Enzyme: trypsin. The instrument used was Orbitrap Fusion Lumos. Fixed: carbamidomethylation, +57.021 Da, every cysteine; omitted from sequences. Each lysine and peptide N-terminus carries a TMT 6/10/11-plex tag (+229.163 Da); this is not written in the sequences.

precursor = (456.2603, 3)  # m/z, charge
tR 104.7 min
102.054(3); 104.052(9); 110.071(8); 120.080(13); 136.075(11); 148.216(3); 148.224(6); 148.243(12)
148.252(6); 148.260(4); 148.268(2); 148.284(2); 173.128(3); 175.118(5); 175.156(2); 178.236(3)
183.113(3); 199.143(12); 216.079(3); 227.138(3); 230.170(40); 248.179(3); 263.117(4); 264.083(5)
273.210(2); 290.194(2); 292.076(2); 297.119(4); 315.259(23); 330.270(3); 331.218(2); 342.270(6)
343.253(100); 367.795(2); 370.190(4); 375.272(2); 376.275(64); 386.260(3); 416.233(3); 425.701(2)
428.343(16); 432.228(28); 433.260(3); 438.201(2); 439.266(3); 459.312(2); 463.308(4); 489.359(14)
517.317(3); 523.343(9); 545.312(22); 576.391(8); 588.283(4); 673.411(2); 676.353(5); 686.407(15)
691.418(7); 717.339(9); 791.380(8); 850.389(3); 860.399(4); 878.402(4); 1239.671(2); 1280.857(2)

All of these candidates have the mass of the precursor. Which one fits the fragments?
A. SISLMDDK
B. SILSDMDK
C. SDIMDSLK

Answer: C

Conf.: 99%
Assignments:
376.275	y1
489.359	y2
576.391	y3
691.418	y4
432.228	b2
545.312	b3
676.353	b4
791.380	b5
673.411	y4-H2O
860.399	b6-H2O
517.317	a3
104.052	imm. M
230.170	intact tag